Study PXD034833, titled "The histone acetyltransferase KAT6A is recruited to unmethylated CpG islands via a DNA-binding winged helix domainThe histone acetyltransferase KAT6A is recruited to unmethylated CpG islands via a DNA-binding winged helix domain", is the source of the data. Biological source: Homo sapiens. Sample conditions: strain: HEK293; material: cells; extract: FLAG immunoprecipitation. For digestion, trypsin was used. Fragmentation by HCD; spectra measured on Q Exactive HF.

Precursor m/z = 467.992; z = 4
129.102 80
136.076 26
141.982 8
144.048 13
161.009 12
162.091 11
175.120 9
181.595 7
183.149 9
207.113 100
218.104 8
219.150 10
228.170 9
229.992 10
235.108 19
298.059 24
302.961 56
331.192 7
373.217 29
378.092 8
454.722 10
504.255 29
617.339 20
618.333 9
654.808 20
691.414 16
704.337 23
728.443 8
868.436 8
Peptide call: SFVKVYNYNHLMPTR
Chance of being right: 99%
Modified residues: none | Calculated mass: 1867.9403 Da | Explained intensity: 49% | Bond coverage: 8 of 14 | Protein: Large ribosomal subunit protein eL27 (RPL27, P61353) | Protein positions: 70-84 | Species: Homo sapiens | Observed mass: 1867.939 Da
Peak labels:
129.102 80 ?
136.076 26 immonium Y
141.982 8 ?
144.048 13 ?
161.009 12 ?
162.091 11 ?
175.120 9 y1
181.595 7 ?
183.149 9 ?
207.113 100 a2
218.104 8 ?
219.150 10 ?
228.170 9 int. VK
229.992 10 ?
235.108 19 b2
298.059 24 ?
302.961 56 ?
331.192 7 ?
373.217 29 y3
378.092 8 ?
454.722 10 ?
504.255 29 y4
617.339 20 y5
618.333 9 ?
654.808 20 y10²⁺
691.414 16 ?
704.337 23 y11²⁺
728.443 8 ?
868.436 8 y7